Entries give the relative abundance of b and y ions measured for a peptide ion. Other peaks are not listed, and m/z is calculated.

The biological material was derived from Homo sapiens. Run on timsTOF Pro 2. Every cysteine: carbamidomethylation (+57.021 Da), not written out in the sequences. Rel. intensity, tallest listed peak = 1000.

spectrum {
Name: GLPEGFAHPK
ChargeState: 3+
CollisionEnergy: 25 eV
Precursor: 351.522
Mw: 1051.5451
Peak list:
244.17 : 937 y(2), 452.26 : 582 y(4), 599.33 : 1000 y(5), 656.35 : 318 y(6), 785.39 : 582 y(7)
}

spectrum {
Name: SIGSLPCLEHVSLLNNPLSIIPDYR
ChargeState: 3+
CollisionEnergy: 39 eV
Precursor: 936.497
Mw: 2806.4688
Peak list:
338.18 : 374 y(2), 458.26 : 641 b(5), 537.30 : 870 y(9)++, 550.26 : 519 y(4), 651.35 : 817 y(11)++, 663.35 : 718 y(5), 697.36 : 611 b(13)++, 707.89 : 496 y(12)++,
776.43 : 527 y(6), 863.46 : 695 y(7), 867.95 : 947 b(16)++, 916.47 : 740 b(17)++, 990.53 : 809 y(17)++, 1016.53 : 313 b(19)++, 1073.60 : 1000 y(9), 1129.61 : 626 b(21)++,
1175.61 : 557 y(20)++, 1187.64 : 244 y(10), 1304.18 : 496 y(23)++
}

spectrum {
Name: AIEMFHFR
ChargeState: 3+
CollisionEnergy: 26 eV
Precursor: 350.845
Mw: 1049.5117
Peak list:
322.19 : 330 y(2), 459.25 : 214 y(3), 606.31 : 1000 y(4), 737.36 : 185 y(5), 866.40 : 350 y(6)
}

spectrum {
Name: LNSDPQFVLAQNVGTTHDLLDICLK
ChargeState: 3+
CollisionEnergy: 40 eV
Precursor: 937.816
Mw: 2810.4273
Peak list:
315.17 : 966 b(3), 430.19 : 538 b(4), 495.27 : 386 y(8)++, 533.31 : 975 y(4), 563.80 : 1000 y(9)++, 655.30 : 504 b(6), 799.91 : 588 y(14)++, 802.37 : 714 b(7),
863.94 : 462 y(15)++, 874.51 : 328 y(7), 899.46 : 714 y(16)++, 901.44 : 655 b(8), 956.00 : 731 y(17)++, 989.53 : 428 y(8), 1005.54 : 891 y(18)++, 1079.07 : 546 y(19)++,
1085.56 : 597 b(10), 1126.59 : 597 y(9), 1143.10 : 706 y(20)++, 1191.63 : 756 y(21)++, 1213.62 : 361 b(11), 1292.66 : 748 y(23)++, 1328.69 : 328 y(11), 1349.68 : 714 y(24)++,
1385.71 : 420 y(12)
}

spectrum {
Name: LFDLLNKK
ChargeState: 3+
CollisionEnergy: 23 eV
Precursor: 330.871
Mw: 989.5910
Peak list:
376.19 : 857 b(3), 389.25 : 1000 y(3), 439.26 : 869 y(7)++, 502.33 : 726 y(4), 615.42 : 869 y(5), 730.45 : 917 y(6)
}

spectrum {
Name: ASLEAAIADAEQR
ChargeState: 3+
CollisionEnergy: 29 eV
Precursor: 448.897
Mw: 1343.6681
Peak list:
272.16 : 316 b(3), 303.18 : 567 y(2), 401.20 : 274 b(4), 432.22 : 299 y(3), 437.22 : 215 y(8)++, 472.24 : 288 b(5), 503.26 : 578 y(4), 543.28 : 224 b(6),
618.28 : 880 y(5), 656.36 : 215 b(7), 689.32 : 1000 y(6), 802.41 : 313 y(7), 873.44 : 341 y(8), 944.48 : 131 y(9), 1073.52 : 117 y(10)
}

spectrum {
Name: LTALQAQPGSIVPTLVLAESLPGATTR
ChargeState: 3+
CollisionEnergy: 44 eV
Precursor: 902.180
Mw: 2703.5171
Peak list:
276.17 : 223 y(2), 286.18 : 228 b(3), 377.21 : 235 y(3), 399.26 : 194 b(4), 448.25 : 231 y(4), 505.27 : 90 y(5), 527.32 : 376 b(5), 558.31 : 177 y(11)++,
598.36 : 46 b(6), 602.33 : 1000 y(6), 664.38 : 270 y(13)++, 715.41 : 369 y(7), 726.41 : 386 b(7), 763.43 : 131 y(15)++, 802.44 : 396 y(8), 823.47 : 114 b(8),
880.49 : 78 b(9), 913.03 : 204 y(18)++, 931.48 : 461 y(9), 967.52 : 109 b(10), 1002.52 : 480 y(10), 1080.60 : 24 b(11), 1115.61 : 342 y(11), 1179.67 : 143 b(12),
1214.67 : 146 y(12), 1296.22 : 163 y(26)++, 1377.77 : 121 b(14), 1428.81 : 146 y(14), 1525.86 : 129 y(15)
}

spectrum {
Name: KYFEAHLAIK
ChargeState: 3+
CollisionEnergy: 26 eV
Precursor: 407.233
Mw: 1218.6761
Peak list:
388.69 : 680 b(6)++, 439.23 : 735 b(3), 444.32 : 388 y(4), 445.23 : 585 b(7)++, 480.75 : 803 b(8)++, 546.30 : 1000 y(9)++, 581.38 : 150 y(5), 639.31 : 463 b(5),
652.41 : 150 y(6), 776.37 : 626 b(6), 781.46 : 333 y(7), 889.46 : 592 b(7), 928.53 : 361 y(8)
}

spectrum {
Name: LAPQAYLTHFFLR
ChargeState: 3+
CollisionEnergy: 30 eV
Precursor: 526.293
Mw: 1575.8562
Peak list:
288.20 : 483 y(2), 360.20 : 678 y(5)++, 435.27 : 1000 y(3), 467.27 : 287 y(7)++, 548.80 : 575 y(8)++, 582.34 : 362 y(4), 584.32 : 489 y(9)++, 645.34 : 649 b(11)++,
648.35 : 874 y(10)++, 696.87 : 535 y(11)++, 719.40 : 833 y(5), 732.39 : 546 y(12)++, 820.45 : 598 y(6), 933.53 : 466 y(7), 1096.59 : 391 y(8), 1167.63 : 109 y(9),
1295.69 : 132 y(10)
}

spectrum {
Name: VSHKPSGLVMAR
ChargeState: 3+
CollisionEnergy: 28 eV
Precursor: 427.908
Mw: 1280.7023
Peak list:
246.16 : 629 y(2), 324.17 : 491 b(3), 377.20 : 581 y(3), 403.73 : 785 b(8)++, 452.26 : 521 b(4), 476.26 : 371 y(4), 479.78 : 760 y(9)++, 548.31 : 701 y(10)++,
589.35 : 623 y(5), 591.82 : 503 y(11)++, 646.37 : 539 y(6), 693.37 : 317 b(7), 733.40 : 527 y(7), 806.45 : 521 b(8), 830.46 : 1000 y(8), 905.52 : 599 b(9),
958.55 : 359 y(9)
}